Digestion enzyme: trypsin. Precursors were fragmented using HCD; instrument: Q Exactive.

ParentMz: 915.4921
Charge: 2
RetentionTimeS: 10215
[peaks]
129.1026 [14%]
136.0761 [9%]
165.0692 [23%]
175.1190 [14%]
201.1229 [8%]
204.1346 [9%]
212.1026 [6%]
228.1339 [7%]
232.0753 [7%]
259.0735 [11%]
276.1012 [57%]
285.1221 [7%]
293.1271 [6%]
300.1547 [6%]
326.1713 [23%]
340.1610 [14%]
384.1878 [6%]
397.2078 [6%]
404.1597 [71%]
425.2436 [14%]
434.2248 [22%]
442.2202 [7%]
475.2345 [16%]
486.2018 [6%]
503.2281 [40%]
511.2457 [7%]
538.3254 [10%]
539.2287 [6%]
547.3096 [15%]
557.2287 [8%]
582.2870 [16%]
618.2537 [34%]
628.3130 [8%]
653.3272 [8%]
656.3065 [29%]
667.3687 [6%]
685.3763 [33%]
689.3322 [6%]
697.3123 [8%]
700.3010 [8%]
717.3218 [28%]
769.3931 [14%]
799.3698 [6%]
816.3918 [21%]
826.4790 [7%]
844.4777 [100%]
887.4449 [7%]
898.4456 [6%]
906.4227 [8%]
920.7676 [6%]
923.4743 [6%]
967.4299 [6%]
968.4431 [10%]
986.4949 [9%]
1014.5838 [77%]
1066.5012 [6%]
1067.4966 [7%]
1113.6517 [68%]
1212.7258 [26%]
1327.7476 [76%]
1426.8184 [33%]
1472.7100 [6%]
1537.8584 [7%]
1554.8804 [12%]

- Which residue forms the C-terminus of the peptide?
  Residue: lysine (K).

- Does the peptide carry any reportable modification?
  Yes. Modification entry: oxidation on M1.

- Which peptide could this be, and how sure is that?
  M[Oxidation]QNVEVVVAPSLLTEGK, 99%

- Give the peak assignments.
  129.10 is y1-H2O, 201.12 is int. SL, 204.13 is y2, 212.10 is b2-CH4SO, 259.07 is b2-NH3, 276.10 is b2, 434.22 is y4, 547.31 is y5, 618.25 is b5, 653.33 is b6-CH4SO, 689.33 is a6, 700.30 is b6-NH3, 717.32 is b6, 799.37 is b7-NH3, 816.39 is b7, 844.48 is y8, 986.49 is b9, 1014.58 is y10, 1113.65 is y11, 1212.73 is y12, 1537.86 is y15-NH3, 1554.88 is y15

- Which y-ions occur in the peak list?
  y2, y4, y5, y8, y10, y11, y12 and y15.

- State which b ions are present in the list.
  b2, b5, b6, b7 and b9.

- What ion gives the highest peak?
  What appears at m/z 844.4777 is y8, namely the last 8 residues (PSLLTEGK), charge 1+.

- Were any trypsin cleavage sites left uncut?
  None present.